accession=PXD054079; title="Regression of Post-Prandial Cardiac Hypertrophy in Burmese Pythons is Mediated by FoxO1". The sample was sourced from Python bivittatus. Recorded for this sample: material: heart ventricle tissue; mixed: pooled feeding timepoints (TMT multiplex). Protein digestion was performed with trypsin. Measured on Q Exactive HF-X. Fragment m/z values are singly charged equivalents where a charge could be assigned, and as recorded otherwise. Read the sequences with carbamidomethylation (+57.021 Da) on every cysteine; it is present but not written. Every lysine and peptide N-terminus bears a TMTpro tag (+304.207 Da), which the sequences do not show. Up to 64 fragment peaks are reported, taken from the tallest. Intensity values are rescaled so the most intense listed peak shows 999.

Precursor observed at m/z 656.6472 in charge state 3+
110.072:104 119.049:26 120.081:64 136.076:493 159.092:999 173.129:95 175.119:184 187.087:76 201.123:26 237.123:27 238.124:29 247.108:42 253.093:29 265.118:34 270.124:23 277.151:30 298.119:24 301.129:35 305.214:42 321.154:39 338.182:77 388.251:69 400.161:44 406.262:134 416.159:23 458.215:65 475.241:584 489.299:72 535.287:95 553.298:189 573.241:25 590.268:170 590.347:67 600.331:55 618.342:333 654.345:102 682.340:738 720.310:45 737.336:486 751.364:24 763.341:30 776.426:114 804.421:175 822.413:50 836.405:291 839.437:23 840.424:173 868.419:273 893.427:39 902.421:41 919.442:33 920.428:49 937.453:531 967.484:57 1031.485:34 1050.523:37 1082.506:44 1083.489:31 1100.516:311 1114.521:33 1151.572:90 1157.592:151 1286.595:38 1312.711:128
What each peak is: 110.072 is imm H; 120.081 is imm F; 136.076 is imm Y; 159.092 is imm W; 173.129 is internal TV-CO; 175.119 is y1; 201.123 is internal TV; 237.123 is internal YT-CO; 238.124 is y3²⁺; 247.108 is internal YT-H2O; 253.093 is internal DH; 265.118 is internal YT; 301.129 is internal HY; 305.214 is whole tag; 321.154 is y2-NH3; 338.182 is y2; 400.161 is internal FDH; 406.262 is b1; 416.159 is internal DHY; 458.215 is y3-NH3; 475.241 is y3; 489.299 is b2-CH4SO; 535.287 is b2-H2O; 553.298 is b2; 573.241 is y4-NH3; 590.268 is y4; 618.342 is b3-CH4SO; 654.345 is a3; 682.340 is b3; 720.310 is y5-NH3; 737.336 is y5; 804.421 is b4-CH4SO; 836.405 is y6; 840.424 is a4; 868.419 is b4; 919.442 is y7-H2O; 920.428 is y7-NH3; 937.453 is y7; 967.484 is b5-CH4SO; 1031.485 is b5; 1082.506 is y8-H2O; 1083.489 is y8-NH3; 1100.516 is y8; 1114.521 is b6-H2O; 1286.595 is y9
Top candidate: TM(ox)EWYTVFDHYR (high)
Molecular formula: C85[13C]7H127N19[15N]2O25S
Explained intensity: 87%
Bond coverage: 11 of 11
Protein match: Myosin-binding protein C, cardiac-type (LOC103059827, A0A9F2QZM3)
Residues: 421-432
Organism: Python bivittatus
Observed mass: 1966.920 Da
Stretches of unproven order: none